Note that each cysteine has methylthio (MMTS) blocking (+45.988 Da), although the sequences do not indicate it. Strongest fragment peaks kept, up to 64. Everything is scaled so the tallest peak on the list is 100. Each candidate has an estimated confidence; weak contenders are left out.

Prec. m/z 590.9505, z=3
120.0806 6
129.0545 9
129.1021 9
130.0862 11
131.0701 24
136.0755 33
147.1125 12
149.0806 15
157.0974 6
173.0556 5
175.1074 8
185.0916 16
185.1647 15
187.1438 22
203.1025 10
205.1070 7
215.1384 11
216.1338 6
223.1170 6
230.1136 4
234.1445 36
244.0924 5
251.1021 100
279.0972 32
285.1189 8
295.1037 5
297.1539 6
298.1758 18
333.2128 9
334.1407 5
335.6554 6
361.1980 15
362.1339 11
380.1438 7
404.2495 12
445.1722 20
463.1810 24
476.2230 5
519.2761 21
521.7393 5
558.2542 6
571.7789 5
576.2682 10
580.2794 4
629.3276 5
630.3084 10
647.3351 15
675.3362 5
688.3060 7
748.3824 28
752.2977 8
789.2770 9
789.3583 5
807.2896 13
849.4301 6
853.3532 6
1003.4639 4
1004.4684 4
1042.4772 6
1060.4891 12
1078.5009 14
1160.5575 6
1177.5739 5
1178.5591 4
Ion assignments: 129.1021 = y(1)-H2O, 130.0862 = y(1)-NH3, 136.0755 = immonium Y, 147.1125 = y(1), 157.0974 = int(VG), 173.0556 = int(GD), 175.1074 = int(TT-CO), 185.0916 = int(TT-H2O), 187.1438 = int(TI-CO), 203.1025 = int(TT), 215.1384 = int(TI), 216.1338 = y(2)-H2O, 230.1136 = int(TQ), 234.1445 = y(2), 244.0924 = int(QD), 251.1021 = a(2), 279.0972 = b(2), 333.2128 = y(3), 362.1339 = b(3)-H2O, 380.1438 = b(3), 404.2495 = y(4), 463.1810 = b(4)-H2O, 519.2761 = y(5), 576.2682 = b(5)-H2O, 580.2794 = y(12)-H2O++, 629.3276 = y(6)-H2O, 630.3084 = y(6)-NH3, 647.3351 = y(6), 675.3362 = b(6)-H2O, 748.3824 = y(7), 849.4301 = y(8), 1003.4639 = y(10)-H2O, 1004.4684 = y(10)-H2O isotope, 1060.4891 = y(11)-H2O, 1078.5009 = y(11), 1177.5739 = y(12)
Leading candidate: DYTTIVGDGTTQDAVSK (prob. 99%)
Error: -1.3 ppm | Bonds covered: 12 of 16 | Protein: RuBisCO large subunit-binding protein subunit beta, chloroplastic (AXG93_3040s1370, A0A176VZV5) | Position in protein: 395-411 | Protein's organism: Marchantia polymorpha | Neutral mass: 1769.830 Da

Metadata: The sample originates from Marchantia polymorpha. Digestion protease: trypsin. Instrument used: Orbitrap Exploris 480. Fragmentation used: HCD.